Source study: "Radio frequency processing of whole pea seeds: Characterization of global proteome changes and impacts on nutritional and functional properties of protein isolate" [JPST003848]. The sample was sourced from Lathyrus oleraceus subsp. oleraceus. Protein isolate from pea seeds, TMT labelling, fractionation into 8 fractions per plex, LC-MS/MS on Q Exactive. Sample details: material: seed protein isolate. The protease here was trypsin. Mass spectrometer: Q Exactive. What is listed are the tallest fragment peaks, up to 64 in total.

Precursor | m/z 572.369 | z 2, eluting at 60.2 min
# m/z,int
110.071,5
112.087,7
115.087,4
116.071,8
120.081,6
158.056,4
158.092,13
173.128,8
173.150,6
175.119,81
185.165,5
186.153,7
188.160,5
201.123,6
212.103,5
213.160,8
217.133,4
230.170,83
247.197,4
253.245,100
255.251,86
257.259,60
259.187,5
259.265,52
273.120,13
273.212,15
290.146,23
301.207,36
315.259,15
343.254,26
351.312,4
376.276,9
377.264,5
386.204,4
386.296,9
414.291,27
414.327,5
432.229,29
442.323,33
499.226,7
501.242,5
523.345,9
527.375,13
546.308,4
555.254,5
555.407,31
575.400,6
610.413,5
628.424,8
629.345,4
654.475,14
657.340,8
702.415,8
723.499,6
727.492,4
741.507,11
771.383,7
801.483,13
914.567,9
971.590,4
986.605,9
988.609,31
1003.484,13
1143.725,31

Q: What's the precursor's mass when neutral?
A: The m/z less the proton mass (1.00728), all multiplied by 2, is 1142.723 Da.

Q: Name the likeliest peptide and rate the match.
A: (+229.16)-LVIVSLDR (0.99)

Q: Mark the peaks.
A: 112.087 R-NH3 immonium | 158.092 y1-NH3 | 175.119 y1 | 230.170 whole tag | 273.120 y2-NH3 | 290.146 y2 | 315.259 a1 | 343.254 b1 | 386.204 y3-NH3 | 414.327 a2 | 442.323 b2 | 555.407 b3 | 654.475 b4 | 702.415 y6 | 723.499 b5-H2O | 741.507 b5 | 801.483 y7 | 1143.725 parent

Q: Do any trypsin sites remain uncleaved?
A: None.